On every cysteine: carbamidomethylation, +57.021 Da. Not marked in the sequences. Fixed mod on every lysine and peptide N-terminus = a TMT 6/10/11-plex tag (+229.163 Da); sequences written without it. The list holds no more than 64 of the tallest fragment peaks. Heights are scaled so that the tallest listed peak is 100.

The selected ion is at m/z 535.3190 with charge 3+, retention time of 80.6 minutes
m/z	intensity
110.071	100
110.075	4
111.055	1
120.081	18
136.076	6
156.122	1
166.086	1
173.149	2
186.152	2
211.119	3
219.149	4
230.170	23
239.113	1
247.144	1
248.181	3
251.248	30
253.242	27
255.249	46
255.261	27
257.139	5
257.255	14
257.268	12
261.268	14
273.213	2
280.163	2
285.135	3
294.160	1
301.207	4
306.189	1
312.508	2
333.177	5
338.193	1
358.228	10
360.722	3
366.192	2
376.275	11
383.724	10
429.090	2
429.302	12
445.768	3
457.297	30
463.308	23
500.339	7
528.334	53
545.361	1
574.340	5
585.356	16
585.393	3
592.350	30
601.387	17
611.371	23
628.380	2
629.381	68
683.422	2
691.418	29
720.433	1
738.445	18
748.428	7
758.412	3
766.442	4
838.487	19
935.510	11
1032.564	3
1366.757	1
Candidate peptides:
* AGVATHFVESK - 0.90
Modifications: only the fixed ones; Precursor mass error: +13.5 ppm; Cleavages seen: 10 of 10; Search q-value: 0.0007; Precursor neutral mass: 1602.935 Da
Peak identities: immonium H = 110.071, b5 = 629.381, b4 = 528.334, y3 = 592.350, b3 = 457.297, y4 = 691.418, whole tag = 230.170, b5-H2O = 611.371, y2 = 463.308, y5 = 838.487, immonium F = 120.081, a6 = 738.445, a5 = 601.387, a3 = 429.302, y1 = 376.275, b6^2 = 383.724, b2 = 358.228, b6-H2O = 748.428, a4 = 500.339, y3-H2O = 574.340, HF-CO internal = 257.139, FV-CO internal = 219.149, b6 = 766.442, b1 = 301.207, HF internal = 285.135, TH-CO internal = 211.119, a1 = 273.213, FV internal = 247.144, TH internal = 239.113

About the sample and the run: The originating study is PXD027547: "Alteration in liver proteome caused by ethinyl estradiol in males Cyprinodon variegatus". Derived from Cyprinodon variegatus. The sample: run type: fraction series; material: liver; sex: male; TMT mix: 5 ethinyl estradiol 100 ng/L pools and 5 solvent control (DMSO) pools; time: 7 days exposure. Digestion protease: trypsin. The experiment used LTQ Orbitrap Elite as its mass spectrometer.